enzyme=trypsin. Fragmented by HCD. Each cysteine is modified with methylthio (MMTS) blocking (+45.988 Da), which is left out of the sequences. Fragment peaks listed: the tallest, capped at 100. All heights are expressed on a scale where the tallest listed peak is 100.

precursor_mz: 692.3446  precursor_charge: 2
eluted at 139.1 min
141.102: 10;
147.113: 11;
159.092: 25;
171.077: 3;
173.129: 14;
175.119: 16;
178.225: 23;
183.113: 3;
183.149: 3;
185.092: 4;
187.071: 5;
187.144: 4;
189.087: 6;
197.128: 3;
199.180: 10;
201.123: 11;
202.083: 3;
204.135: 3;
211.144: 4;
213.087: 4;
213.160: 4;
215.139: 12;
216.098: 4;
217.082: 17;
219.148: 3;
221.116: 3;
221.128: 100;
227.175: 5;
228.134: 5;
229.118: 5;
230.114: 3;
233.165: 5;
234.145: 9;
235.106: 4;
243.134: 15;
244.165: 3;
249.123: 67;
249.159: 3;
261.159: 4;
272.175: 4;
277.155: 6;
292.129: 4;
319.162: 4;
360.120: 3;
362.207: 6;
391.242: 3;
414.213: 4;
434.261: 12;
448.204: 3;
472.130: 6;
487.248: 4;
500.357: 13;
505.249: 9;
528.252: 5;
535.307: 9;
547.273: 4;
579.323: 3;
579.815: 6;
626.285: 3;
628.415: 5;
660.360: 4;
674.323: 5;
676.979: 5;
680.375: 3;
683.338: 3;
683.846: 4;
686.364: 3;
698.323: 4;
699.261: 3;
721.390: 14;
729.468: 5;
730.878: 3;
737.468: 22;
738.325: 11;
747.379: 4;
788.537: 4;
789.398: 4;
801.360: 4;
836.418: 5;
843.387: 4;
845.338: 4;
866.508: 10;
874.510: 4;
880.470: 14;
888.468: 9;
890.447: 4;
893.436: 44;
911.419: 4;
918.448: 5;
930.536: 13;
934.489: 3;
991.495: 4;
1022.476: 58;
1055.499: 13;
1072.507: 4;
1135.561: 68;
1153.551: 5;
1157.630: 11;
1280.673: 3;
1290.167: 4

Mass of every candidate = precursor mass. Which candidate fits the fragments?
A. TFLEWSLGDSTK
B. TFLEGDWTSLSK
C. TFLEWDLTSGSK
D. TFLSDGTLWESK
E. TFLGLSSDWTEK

B
Match counts for b and y ions: 6 for A, 11 for B, 7 for C, 6 for D and 5 for E.

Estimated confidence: very strong, 99%
Ion assignments: 147.113: y1 | 159.092: imm W | 171.077: internal TS-H2O | 173.129: internal SL-CO | 183.113: internal SL-H2O | 187.071: internal EG | 189.087: internal TS | 201.123: internal SL | 215.139: internal LE-CO | 221.128: a2 | 233.165: internal FL-CO | 234.145: y2 | 243.134: internal LE | 249.123: b2 | 261.159: internal FL | 362.207: b3 | 434.261: y4 | 535.307: y5 | 683.338: prec-H2O++ | 683.846: prec-H2O++ iso1 | 721.390: y6 | 836.418: y7 | 893.436: y8 | 1022.476: y9 | 1135.561: y10